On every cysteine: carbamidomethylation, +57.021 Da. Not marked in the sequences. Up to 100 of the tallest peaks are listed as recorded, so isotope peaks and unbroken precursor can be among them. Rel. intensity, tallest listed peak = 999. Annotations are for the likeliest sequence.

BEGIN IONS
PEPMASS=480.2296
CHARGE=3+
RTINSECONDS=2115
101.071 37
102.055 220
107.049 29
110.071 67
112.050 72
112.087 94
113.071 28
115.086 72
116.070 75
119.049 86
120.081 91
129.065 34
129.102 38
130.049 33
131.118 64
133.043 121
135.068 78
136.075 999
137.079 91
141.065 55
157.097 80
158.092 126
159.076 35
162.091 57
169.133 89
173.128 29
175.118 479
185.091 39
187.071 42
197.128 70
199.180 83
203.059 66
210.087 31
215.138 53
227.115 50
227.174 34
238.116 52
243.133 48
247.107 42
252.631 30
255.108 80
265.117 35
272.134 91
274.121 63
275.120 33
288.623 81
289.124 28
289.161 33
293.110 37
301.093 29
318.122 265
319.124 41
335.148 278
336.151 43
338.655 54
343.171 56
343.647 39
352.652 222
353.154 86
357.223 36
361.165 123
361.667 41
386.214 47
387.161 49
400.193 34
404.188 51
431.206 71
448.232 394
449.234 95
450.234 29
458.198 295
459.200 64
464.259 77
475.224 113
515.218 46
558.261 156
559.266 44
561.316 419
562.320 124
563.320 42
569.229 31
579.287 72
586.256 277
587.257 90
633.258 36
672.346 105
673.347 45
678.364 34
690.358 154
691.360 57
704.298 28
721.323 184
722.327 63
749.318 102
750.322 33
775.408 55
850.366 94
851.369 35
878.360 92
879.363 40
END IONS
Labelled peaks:
| m/z | ion |
|---|---|
| 101.071 | immonium Q |
| 102.055 | immonium E |
| 112.087 | immonium R-NH3 |
| 133.043 | immonium C(cam) |
| 136.075 | immonium Y |
| 137.079 | immonium Y isotope |
| 158.092 | y(1)-NH3 |
| 159.076 | a(2) |
| 175.118 | y(1) |
| 187.071 | b(2) |
| 199.180 | int. LL-CO |
| 215.138 | int. EL-CO |
| 227.174 | int. LL |
| 243.133 | int. EL |
| 265.117 | int. YE-CO |
| 272.134 | int. DR |
| 274.121 | int. LC |
| 293.110 | int. YE |
| 318.122 | y(2)-NH3 |
| 319.124 | y(2)-NH3 isotope |
| 335.148 | y(2) |
| 336.151 | y(2) isotope |
| 343.171 | b(3) |
| 387.161 | int. DRD |
| 400.193 | int. RDQ |
| 431.206 | y(3)-NH3 |
| 448.232 | y(3) |
| 449.234 | y(3) isotope |
| 450.234 | y(3) 2nd isotope |
| 458.198 | b(4) |
| 459.200 | b(4) isotope |
| 515.218 | int. DRDQ |
| 558.261 | a(5) |
| 559.266 | a(5) isotope |
| 561.316 | y(4) |
| 562.320 | y(4) isotope |
| 563.320 | y(4) 2nd isotope |
| 569.229 | b(5)-NH3 |
| 586.256 | b(5) |
| 587.257 | b(5) isotope |
| 672.346 | y(5)-H2O |
| 673.347 | y(5)-H2O isotope |
| 690.358 | y(5) |
| 691.360 | y(5) isotope |
| 721.323 | a(6) |
| 722.327 | a(6) isotope |
| 749.318 | b(6) |
| 750.322 | b(6) isotope |
| 850.366 | a(7) |
| 851.369 | a(7) isotope |
| 878.360 | b(7) |
| 879.363 | b(7) isotope |
Rank 1: ADRDQYELLCR, high
Molecular formula: C59H95N19O21S; Matched intensity: 70%; Bond coverage: 9 of 10; Precursor neutral mass: 1437.667 Da; Order not shown by the fragments: A1-D2

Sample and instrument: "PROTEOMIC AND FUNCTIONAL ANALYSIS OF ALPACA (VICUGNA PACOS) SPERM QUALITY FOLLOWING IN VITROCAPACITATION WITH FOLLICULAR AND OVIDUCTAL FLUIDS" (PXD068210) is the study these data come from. The material is from Vicugna pacos. The sample: material: follicular fluid; time: preovulatory (7-9 mm follicles). The protease here was trypsin. Fragmentation: HCD; instrument: Q Exactive.